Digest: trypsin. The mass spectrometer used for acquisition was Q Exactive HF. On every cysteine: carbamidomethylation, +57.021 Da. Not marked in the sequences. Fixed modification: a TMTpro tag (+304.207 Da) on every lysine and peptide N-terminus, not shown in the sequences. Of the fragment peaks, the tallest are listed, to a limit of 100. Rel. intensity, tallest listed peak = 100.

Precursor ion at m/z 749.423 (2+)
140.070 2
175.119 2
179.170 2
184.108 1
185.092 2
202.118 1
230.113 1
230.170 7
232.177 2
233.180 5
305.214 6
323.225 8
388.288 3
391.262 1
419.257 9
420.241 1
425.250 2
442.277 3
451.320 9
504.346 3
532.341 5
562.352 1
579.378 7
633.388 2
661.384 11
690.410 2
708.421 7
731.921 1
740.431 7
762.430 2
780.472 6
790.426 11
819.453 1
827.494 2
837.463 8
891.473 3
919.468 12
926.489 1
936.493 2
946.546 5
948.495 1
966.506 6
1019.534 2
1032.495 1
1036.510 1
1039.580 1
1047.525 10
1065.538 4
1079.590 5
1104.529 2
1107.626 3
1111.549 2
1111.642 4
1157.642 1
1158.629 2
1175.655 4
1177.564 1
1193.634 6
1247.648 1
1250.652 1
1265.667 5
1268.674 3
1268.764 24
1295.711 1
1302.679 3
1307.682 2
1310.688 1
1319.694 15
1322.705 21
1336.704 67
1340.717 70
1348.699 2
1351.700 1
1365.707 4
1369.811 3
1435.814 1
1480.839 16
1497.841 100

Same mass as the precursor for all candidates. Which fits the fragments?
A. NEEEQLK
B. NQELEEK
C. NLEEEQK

C, NLEEEQK. Totals of matched b and y ions: 4 for A, 4 for B and 12 for C.

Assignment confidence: 0.99
Matched peaks: 305.214 = intact tag | 391.262 = a1+ | 419.257 = b1+ | 451.320 = y1+ | 504.346 = a2+ | 532.341 = b2+ | 562.352 = y2-NH3+ | 579.378 = y2+ | 633.388 = a3+ | 661.384 = b3+ | 690.410 = y3-H2O+ | 708.421 = y3+ | 762.430 = a4+ | 790.426 = b4+ | 819.453 = y4-H2O+ | 837.463 = y4+ | 891.473 = a5+ | 919.468 = b5+ | 948.495 = y5-H2O+ | 966.506 = y5+ | 1019.534 = a6+ | 1047.525 = b6+ | 1079.590 = y6+ | 1497.841 = p+